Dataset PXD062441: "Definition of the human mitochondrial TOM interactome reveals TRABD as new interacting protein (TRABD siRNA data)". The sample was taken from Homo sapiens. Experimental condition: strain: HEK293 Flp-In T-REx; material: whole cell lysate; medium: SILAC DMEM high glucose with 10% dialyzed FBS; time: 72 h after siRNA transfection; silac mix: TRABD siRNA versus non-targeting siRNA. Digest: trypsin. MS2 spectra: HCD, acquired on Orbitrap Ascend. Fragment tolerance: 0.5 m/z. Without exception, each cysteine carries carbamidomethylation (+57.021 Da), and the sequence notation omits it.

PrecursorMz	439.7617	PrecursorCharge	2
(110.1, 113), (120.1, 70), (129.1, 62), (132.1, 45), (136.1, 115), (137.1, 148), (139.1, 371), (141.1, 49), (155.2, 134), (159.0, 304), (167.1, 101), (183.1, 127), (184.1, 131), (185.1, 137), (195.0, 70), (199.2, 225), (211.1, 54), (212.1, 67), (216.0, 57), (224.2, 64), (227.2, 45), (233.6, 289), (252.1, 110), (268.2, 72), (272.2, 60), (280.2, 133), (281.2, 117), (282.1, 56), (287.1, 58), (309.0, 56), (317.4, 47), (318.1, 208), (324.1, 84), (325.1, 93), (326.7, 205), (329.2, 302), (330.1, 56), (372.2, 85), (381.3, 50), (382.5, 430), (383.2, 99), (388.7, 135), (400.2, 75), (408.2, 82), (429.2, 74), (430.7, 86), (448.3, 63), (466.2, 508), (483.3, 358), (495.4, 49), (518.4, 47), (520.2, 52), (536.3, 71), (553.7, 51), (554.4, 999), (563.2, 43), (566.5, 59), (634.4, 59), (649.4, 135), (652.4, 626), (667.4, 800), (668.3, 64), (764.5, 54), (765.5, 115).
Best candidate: LPNASALGK(+8)
How sure: 0.99
Other candidates: none
Mods: a heavy SILAC label on K9
Elemental formula: C32[13C]6H67N9[15N]2O12
Monoisotopic mass: 877.5113 Da
Precursor mass error: -2.7 ppm
Bonds covered: 6 of 8
Source protein: Fucose-1-phosphate guanylyltransferase (FPGT, O14772)
Residues: 134-142
Organism: Homo sapiens
Neutral mass: 877.509 Da
Order not fixed by the main ion series: S5-L7
Ions assigned: 137.1 = y1-H2O | 155.2 = y1 | 183.1 = a2 | 211.1 = b2 | 212.1 = y2 | 383.2 = y8²⁺ | 430.7 = p-H2O²⁺ | 483.3 = y5 | 554.4 = y6 | 649.4 = b7-H2O | 667.4 = b7 | 668.3 = b7 isotope | 765.5 = y8